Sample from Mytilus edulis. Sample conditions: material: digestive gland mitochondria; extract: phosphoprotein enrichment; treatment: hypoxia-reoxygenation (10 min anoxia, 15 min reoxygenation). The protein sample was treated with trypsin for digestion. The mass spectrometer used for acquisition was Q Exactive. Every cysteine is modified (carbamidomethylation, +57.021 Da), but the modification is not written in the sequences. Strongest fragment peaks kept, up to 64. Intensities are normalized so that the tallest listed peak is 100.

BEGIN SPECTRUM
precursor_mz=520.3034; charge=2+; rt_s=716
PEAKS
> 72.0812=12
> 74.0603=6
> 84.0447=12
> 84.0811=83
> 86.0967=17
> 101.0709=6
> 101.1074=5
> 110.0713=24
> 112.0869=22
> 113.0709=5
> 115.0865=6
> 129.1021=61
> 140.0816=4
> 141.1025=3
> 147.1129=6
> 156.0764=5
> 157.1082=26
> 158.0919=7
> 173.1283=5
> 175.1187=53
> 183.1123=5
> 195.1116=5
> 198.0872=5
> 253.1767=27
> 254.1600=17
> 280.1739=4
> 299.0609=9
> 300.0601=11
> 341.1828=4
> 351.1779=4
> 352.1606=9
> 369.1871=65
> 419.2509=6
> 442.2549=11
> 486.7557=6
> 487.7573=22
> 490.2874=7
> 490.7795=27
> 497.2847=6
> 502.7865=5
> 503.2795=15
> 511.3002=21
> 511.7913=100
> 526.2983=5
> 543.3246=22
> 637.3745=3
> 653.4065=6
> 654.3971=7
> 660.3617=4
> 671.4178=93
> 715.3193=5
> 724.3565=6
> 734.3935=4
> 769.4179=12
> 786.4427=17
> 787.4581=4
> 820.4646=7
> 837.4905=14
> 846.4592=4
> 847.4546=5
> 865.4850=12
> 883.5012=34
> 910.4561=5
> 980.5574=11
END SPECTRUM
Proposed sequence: RPDKPASLR - 0.99
Formula: C44H78N16O13 | Precursor error: -1.1 ppm | Matched intensity: 65% | Cleavages seen: 5 of 8 | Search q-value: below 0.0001 | Protein: 1,4-alpha-glucan branching enzyme (MEDL_23370, A0A8S3RKR2) | Residues: 177-185 | Measured neutral mass: 1038.592 Da
Peak identities:
* 84.0811 = immonium K-NH3
* 86.0967 = immonium L/I
* 101.1074 = immonium K
* 112.0869 = immonium R-NH3
* 157.1082 = y1-H2O
* 158.0919 = y1-NH3
* 175.1187 = y1
* 254.1600 = b2
* 341.1828 = PDK internal
* 351.1779 = b3-H2O
* 352.1606 = b3-NH3
* 369.1871 = b3
* 442.2549 = y8 2+
* 497.2847 = b4
* 511.3002 = precursor-H2O 2+
* 511.7913 = precursor-NH3 2+
* 526.2983 = y5-NH3
* 543.3246 = y5
* 653.4065 = y6-H2O
* 654.3971 = y6-NH3
* 671.4178 = y6
* 734.3935 = b7-H2O
* 769.4179 = y7-NH3
* 786.4427 = y7
* 837.4905 = a8
* 865.4850 = b8
* 883.5012 = y8